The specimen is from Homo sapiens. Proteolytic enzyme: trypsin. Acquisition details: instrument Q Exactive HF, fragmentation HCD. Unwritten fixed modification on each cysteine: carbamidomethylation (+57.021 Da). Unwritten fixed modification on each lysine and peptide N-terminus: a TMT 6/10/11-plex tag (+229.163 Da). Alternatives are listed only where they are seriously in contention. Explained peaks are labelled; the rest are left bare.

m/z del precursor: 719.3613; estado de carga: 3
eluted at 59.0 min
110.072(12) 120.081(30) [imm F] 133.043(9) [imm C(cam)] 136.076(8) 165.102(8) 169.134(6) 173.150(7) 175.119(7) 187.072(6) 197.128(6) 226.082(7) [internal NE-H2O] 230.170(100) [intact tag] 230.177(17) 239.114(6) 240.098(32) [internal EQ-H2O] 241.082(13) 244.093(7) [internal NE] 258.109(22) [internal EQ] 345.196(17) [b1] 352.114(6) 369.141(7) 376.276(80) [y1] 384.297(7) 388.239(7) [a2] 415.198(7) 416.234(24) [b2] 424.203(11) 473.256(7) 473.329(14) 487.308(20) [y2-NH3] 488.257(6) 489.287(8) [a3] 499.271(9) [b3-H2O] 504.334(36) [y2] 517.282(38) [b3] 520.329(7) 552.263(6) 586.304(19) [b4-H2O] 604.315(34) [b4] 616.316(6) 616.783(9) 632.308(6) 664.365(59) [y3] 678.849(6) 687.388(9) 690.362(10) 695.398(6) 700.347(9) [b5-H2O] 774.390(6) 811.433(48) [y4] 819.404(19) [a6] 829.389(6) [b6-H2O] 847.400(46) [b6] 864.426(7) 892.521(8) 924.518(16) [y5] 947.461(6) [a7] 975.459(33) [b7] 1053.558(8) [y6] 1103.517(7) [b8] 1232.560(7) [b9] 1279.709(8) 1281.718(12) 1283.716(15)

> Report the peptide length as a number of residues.
14 residues in total.

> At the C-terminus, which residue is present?
Lysine, symbol K.

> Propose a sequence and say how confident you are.
1) DATSNEQQELFCQK (prob. 0.99)

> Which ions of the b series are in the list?
b1, b2, b3, b4, b6, b7, b8 and b9.

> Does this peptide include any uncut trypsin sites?
No missed sites.